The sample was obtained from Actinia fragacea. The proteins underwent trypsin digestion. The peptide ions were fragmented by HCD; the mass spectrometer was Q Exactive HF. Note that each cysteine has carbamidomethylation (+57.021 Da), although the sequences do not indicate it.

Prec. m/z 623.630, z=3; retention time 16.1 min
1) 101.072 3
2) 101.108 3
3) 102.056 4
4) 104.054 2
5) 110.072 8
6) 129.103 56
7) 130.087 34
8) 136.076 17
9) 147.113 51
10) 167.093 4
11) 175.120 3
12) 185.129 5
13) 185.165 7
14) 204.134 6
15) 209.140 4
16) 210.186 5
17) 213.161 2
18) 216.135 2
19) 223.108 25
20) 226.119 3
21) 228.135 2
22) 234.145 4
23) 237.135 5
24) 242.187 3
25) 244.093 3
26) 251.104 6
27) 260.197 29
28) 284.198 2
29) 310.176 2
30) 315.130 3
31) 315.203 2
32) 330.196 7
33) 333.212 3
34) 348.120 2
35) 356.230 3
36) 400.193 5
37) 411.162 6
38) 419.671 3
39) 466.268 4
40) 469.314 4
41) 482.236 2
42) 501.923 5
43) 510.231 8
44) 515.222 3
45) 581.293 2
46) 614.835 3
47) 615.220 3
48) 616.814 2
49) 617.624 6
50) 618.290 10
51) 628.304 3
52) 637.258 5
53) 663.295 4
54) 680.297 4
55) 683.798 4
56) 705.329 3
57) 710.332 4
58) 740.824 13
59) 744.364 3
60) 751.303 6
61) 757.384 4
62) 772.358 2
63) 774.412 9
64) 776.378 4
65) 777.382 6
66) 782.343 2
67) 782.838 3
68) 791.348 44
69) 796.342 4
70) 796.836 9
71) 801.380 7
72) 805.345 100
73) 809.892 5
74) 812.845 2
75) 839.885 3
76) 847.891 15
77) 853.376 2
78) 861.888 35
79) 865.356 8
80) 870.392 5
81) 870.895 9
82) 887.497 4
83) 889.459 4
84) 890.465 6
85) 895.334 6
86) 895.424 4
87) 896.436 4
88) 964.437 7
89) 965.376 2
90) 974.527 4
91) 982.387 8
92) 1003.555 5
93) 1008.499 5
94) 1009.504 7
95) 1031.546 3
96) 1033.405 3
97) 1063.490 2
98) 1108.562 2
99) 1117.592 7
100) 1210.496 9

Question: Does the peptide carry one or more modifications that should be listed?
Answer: Negative.

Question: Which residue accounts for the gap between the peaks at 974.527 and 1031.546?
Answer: Difference 57.019, in line with glycine (G) (residue mass 57.021).

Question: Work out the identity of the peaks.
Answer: 147.11 is y1, 260.20 is y2, 330.20 is y5++, 774.41 is y6, 887.50 is y7, 974.53 is y8, 1031.55 is y9, 616.81 is y11++, 501.92 is y13+++, 809.89 is y14++, 251.10 is b2, 637.26 is b5, 751.30 is b6, 419.67 is b7++, 982.39 is b9, 1210.50 is b11, 683.80 is b12++, 740.82 is b13++, 805.35 is b14++, 861.89 is b15++, 129.10 is y1-H2O, 130.09 is y1-NH3, 242.19 is y2-H2O, 757.38 is y6-NH3, 801.38 is y14-NH3++, 348.12 is b3-H2O, 796.34 is b14-H2O++, 796.84 is b14-NH3++, 853.38 is b15-NH3++, 223.11 is a2, 617.62 is p-H2O+++, 244.09 is internal NE, 400.19 is internal RNE, 515.22 is internal DRNE, 101.11 is K immonium, 102.06 is E immonium, 136.08 is Y immonium

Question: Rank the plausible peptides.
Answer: SYDRDNSGSIDRNELK (99%)